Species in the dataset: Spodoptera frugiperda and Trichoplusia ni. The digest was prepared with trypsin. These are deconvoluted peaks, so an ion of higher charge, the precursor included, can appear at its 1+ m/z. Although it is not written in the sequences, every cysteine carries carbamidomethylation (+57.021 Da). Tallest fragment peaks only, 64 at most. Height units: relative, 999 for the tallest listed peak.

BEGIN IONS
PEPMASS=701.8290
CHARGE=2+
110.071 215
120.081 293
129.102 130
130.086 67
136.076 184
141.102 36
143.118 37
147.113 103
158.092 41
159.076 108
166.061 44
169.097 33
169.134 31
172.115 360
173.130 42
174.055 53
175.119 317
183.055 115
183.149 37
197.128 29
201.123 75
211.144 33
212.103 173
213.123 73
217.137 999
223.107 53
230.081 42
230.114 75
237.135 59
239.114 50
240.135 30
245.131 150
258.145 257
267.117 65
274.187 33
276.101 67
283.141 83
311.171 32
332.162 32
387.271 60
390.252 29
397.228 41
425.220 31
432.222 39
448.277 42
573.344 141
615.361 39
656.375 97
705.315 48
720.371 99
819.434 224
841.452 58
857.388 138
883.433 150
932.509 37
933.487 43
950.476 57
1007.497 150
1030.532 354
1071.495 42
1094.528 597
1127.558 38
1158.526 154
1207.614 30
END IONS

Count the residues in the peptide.
12 residues.

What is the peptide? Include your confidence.
MISGMYM(+15.99)GELVR [0.99]

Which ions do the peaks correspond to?
217.14,a2
1094.53,y10-64
175.12,y1
258.15,internal-ISG
819.43,y7-64
136.08,Imm-Y
1158.53,y10
1007.50,y9-64
245.13,b2
883.43,y7
720.37,y6
656.38,y6-64
276.10,internal-SGM
387.27,y3
950.48,y8-64
1071.50,y9
158.09,y1-17
274.19,y2
332.16,b3
240.14,internal-ISG-18
1207.61,y11-64